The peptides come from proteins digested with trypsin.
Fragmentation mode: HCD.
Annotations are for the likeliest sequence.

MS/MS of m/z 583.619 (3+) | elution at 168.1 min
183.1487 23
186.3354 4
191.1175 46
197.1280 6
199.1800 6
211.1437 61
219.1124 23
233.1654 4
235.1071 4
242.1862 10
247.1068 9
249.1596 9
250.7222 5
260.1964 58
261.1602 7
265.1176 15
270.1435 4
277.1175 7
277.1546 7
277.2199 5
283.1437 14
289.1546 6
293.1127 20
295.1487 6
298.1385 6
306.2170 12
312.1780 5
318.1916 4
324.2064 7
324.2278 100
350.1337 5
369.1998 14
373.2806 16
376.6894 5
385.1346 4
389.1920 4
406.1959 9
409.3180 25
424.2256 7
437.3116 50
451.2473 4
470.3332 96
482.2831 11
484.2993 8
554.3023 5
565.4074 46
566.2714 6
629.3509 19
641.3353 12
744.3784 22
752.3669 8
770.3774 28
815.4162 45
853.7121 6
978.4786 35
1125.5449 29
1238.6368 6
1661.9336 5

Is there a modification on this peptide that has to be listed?
No.

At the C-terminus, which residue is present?
Arginine, R.

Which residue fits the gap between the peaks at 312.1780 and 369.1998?
Gap 57.0218: glycine (G), residue mass 57.0215.

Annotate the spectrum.
191.1175 -> a2, 219.1124 -> b2, 295.1487 -> y2-NH3, 312.1780 -> y2, 350.1337 -> int YAD, 369.1998 -> y3, 406.1959 -> int EYL, 424.2256 -> int YLF, 482.2831 -> y4, 629.3509 -> y5, 744.3784 -> y6, 815.4162 -> y7, 978.4786 -> y8, 1125.5449 -> y9, 1238.6368 -> y10

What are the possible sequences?
1. AFEYLFYADFIGHR [99%]

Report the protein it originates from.
Prephenate dehydratase (pheA, Q8KBW6), residues 237 to 250.

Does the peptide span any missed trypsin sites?
Missed sites: 0.

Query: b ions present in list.
b2.